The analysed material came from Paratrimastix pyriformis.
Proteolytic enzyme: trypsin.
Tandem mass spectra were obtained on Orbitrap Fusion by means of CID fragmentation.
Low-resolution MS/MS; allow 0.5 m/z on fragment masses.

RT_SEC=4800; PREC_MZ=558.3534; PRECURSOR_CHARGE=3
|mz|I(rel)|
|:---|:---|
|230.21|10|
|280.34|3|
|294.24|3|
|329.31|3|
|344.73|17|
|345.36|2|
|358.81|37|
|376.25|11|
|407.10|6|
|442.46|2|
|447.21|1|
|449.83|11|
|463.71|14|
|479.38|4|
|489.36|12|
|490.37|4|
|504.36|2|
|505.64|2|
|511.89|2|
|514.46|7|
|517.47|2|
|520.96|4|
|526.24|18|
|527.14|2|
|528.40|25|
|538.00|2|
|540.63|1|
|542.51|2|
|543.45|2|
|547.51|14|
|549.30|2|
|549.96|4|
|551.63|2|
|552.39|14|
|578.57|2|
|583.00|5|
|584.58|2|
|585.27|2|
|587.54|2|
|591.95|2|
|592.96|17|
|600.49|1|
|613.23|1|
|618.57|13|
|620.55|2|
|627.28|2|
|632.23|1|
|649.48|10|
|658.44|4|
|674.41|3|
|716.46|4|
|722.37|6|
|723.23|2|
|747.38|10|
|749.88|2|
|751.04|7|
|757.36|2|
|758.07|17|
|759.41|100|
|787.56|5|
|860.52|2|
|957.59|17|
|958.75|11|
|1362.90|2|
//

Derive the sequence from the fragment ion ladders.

The neutral mass of the precursor (m/z 558.3534, 3+) is 1672.038 Da.

Reading the y ions from the C-terminus, with water plus a proton (19.018) as the start:
y1 376.25: +357.23 = K(+229.16)
y2 489.36: +113.11 = L/I
y3 618.57: +129.21 = E
y4 747.38: +128.81 = E
y5 860.52: +113.14 = L/I
y6 957.59: +97.07 = P
Final y -> MH+: 715.46 = possibly E + K(+229.16), after taking off the terminal +229.16 (order not shown)

Partial sequence: [715.46]PLEELK[TMT6plex]. Leu and Ile weigh the same, so both are written L.

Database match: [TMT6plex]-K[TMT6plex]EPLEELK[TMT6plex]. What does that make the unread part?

- [TMT6plex]-K[TMT6plex]E: calculated 715.463, observed 715.46
The peptide's calculated mass is 1672.038 Da.

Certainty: 99%
Fragment assignments: b2++ (358.81), b5++ (528.40), b6++ (592.96), y6 (957.59), b4++ (463.71), parent-H2O+++ (552.39), y3 (618.57), y2 (489.36), y6 M+1 (958.75), y1 (376.25), b7++ (649.48), y4 (747.38), y2 M+1 (490.37), b2 (716.46), y6++ (479.38), b1++ (294.24), y5 (860.52)